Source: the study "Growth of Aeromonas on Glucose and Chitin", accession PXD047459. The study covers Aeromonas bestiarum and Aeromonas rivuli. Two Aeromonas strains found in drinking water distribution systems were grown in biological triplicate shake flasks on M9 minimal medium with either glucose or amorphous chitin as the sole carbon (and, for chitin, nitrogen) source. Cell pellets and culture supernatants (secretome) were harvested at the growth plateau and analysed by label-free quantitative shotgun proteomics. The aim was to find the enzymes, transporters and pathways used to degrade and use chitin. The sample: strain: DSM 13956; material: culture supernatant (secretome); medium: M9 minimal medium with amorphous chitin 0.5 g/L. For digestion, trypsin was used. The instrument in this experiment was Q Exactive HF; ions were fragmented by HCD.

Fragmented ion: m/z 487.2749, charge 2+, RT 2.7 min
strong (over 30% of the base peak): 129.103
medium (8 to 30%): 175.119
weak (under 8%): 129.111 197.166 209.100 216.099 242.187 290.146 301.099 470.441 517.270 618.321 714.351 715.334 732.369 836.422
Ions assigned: 175.119 = y1; 290.146 = y2; 517.270 = y4; 618.321 = y5; 732.369 = y6; 242.187 = b2; 714.351 = y6-H2O; 715.334 = y6-NH3
Peptide call: IKNTLNDR 0.99
Chemical formula: C40H72N14O14
Calculated monoisotopic mass: 972.5352 Da
Mass error: +0.0 ppm
Bonds covered: 5 of 7
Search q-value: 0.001
Precursor neutral mass: 972.535 Da